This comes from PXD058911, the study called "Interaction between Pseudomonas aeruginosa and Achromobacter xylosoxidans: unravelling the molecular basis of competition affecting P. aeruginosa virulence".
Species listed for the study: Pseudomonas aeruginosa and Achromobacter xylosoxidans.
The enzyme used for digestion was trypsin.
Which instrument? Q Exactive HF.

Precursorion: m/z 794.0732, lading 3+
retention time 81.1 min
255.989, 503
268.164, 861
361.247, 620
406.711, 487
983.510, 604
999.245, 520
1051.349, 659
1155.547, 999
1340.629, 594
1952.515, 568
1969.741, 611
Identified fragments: 361.247 (y3 +ITK), 983.510 (y9), 1155.547 (y11 +GD), 1340.629 (y13 +NA), 268.164 (int. PVA)
Suggested sequence: GGVPVAIFEGINAGDSDYSAVITK, tentative, 60%
Precursor neutral mass: 2379.198 Da